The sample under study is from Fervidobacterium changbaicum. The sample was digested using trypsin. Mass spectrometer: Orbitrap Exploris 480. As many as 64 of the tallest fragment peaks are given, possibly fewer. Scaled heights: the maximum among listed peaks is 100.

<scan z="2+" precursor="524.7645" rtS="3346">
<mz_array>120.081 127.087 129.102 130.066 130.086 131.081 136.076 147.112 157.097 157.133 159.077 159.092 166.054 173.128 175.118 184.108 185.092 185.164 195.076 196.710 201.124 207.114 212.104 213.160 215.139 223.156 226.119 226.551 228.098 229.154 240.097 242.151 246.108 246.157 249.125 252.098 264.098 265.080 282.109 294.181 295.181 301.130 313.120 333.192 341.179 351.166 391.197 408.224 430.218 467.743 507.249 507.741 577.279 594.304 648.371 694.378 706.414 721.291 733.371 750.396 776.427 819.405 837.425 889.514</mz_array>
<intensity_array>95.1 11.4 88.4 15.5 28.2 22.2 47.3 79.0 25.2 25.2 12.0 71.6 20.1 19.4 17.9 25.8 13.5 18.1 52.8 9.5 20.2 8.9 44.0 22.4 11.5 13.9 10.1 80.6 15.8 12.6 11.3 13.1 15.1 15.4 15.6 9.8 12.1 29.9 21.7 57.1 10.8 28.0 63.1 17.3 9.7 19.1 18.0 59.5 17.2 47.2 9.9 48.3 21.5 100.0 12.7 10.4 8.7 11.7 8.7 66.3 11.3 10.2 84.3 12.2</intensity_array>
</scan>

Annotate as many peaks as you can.
594.304: y4, 120.081: imm(F), 129.102: y1-H2O, 837.425: y7, 147.112: y1, 159.092: imm(W), 750.396: y6, 408.224: y3, 294.181: y2, 195.076: b2-NH3, 467.743: y8++, 212.104: b2, 130.086: y1-NH3, 301.130: internal-WN, 184.108: a2, 157.097: internal-GV, 282.109: b3-NH3, 577.279: y4-NH3, 391.197: y3-NH3, 185.092: internal-PS, 733.371: y6-NH3

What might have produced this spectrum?
#1 NPSGVWNFK 0.99